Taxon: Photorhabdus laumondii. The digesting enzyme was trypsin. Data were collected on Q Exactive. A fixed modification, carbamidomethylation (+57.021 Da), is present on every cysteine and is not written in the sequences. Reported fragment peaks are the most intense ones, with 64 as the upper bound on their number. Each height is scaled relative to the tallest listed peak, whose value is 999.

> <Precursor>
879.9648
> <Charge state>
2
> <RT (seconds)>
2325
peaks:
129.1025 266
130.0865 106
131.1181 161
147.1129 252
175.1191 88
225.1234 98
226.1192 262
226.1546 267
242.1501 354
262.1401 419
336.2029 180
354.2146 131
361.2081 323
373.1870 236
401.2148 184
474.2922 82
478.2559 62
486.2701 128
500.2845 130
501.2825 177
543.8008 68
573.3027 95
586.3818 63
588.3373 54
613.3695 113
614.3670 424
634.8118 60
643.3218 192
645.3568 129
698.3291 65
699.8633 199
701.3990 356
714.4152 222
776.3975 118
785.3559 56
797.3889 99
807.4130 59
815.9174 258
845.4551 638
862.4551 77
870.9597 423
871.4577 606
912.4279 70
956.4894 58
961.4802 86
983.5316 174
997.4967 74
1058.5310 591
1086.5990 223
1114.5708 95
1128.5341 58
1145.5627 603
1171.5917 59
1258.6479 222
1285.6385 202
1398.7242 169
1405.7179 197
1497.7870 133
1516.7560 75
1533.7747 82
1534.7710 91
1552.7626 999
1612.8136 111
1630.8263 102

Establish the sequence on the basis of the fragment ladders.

The 2+ precursor ion, m/z 879.9648, has neutral mass 1757.915 Da.

y ions in order from the C-terminus, measured from water plus a proton (19.018):
y1 147.1129: +128.0951 = K
y2 262.1401: +115.0272 = D
y3 361.2081: +99.0680 = V
y4 474.2922: +113.0841 = L/I
y5 588.3373: +114.0451 = N
y6 645.3568: +57.0195 = G
y7 776.3975: +131.0407 = M
y9 961.4802: +185.0827 = a gap that fits A + N, or G + Q (order open)
y10 1058.5310: +97.0508 = P
y11 1145.5627: +87.0317 = S
y12 1258.6479: +113.0852 = L/I
y13 1405.7179: +147.0700 = F
y14 1533.7747: +128.0568 = Q
y15 1630.8263: +97.0516 = P
Going from the last y ion to the whole peptide (MH+): 128.10 = K

The b-ion series, read from the N-terminus, with a start of 1.007 (one proton):
b2 226.1546: +225.1473 = a gap that fits K + P (order open)
b3 354.2146: +128.0600 = Q
b4 501.2825: +147.0679 = F
b5 614.3670: +113.0845 = L/I
b6 701.3990: +87.0320 = S
b? 983.5316: +282.1326 = a gap (residues unknown)
b? 1114.5708: +131.0392 = M
b? 1171.5917: +57.0209 = G
b? 1285.6385: +114.0468 = N
b? 1398.7242: +113.0857 = L/I
b? 1497.7870: +99.0628 = V
b? 1612.8136: +115.0266 = D
From the last b ion to the whole peptide (MH+, less water): 128.10 = K

Putting the steps together: KPQFLSP[185.0827]MGNLVDK. This is not a full sequence. L = Leu or Ile.

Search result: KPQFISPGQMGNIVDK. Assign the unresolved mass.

Gap 185.0827 -> GQ (185.080)
Calculated mass 1757.913 Da; observed 1757.915 Da.

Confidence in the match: very strong
Interpreted peaks:
147.11 → y1
262.14 → y2
361.21 → y3
474.29 → y4
588.34 → y5
645.36 → y6
776.40 → y7
961.48 → y9
1058.53 → y10
1145.56 → y11
1258.65 → y12
1405.72 → y13
1533.77 → y14
1630.83 → y15
815.92 → y15++
226.15 → b2
354.21 → b3
501.28 → b4
614.37 → b5
701.40 → b6
983.53 → b9
1114.57 → b10
1171.59 → b11
1285.64 → b12
643.32 → b12++
1398.72 → b13
699.86 → b13++
1497.79 → b14
1612.81 → b15
129.10 → y1-H2O
130.09 → y1-NH3
1128.53 → y11-NH3
1516.76 → y14-NH3
336.20 → b3-H2O
634.81 → b12-NH3++
870.96 → parent-H2O++
871.46 → parent-NH3++
226.12 → int(PQ)
373.19 → int(PQF)
486.27 → int(PQFI)
573.30 → int(PQFIS)
1534.77 → y14 isotope